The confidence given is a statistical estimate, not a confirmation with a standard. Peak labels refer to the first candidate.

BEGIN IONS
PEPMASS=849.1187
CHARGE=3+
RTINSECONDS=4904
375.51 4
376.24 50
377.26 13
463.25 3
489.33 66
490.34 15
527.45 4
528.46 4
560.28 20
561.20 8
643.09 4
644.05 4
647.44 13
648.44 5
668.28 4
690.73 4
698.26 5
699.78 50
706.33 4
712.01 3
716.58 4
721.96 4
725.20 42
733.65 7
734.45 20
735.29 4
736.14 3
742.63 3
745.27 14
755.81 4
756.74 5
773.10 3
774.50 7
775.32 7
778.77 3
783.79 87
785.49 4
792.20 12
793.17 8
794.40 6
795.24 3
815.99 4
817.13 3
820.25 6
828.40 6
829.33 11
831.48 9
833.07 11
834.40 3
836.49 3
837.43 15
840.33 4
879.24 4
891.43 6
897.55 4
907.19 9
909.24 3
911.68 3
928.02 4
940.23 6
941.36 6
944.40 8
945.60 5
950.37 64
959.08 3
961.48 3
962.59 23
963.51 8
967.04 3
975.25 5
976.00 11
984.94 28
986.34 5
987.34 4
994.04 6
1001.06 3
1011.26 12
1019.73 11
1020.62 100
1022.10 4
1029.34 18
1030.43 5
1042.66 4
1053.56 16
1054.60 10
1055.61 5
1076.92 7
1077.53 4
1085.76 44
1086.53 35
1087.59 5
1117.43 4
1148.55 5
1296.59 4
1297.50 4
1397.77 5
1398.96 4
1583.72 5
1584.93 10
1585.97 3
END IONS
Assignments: 376.24: y1, 489.33: y2, 560.28: y3, 647.44: y4, 734.45: y5, 962.59: y7, 706.33: b4, 1053.56: b7, 1296.59: b9, 1397.77: b10, 699.78: b10²⁺, 1583.72: b12, 792.20: b12²⁺, 950.37: b15²⁺, 1029.34: b17²⁺, 1085.76: b18²⁺, 831.48: y6-H2O, 377.26: y1+i, 490.34: y2+i, 561.20: y3+i, 648.44: y4+i, 735.29: y5+i, 963.51: y7+i, 1054.60: b7+i, 1398.96: b10+i
Putative IDs:
* [TMT6plex]-VDDFSFIDQTSVLDSSALK[TMT6plex] (99%)
Monoisotopic mass: 2544.3365 Da | Share of listed intensity explained: 42% | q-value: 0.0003 | Protein match: Uncharacterized protein KIAA1671 (KIAA1671, Q9BY89) | Position in protein: 1626-1644 | Measured neutral mass: 2544.334 Da

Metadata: Organism of origin: Homo sapiens. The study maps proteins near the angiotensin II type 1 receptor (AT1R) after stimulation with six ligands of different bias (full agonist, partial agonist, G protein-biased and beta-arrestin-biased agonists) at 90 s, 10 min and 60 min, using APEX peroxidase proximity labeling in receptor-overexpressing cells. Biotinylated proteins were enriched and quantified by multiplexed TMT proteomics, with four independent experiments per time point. Sample details: material: cells (streptavidin-enriched proximity-labeled proteins); genotype: doxycycline-inducible AT1R-APEX overexpression; extract: biotin-streptavidin enrichment; method: TMT multiplexed labeling, Orbitrap. Enzyme used for proteolysis: trypsin. These are CID spectra. Fragments were measured at unit resolution, so match them within 0.5 m/z.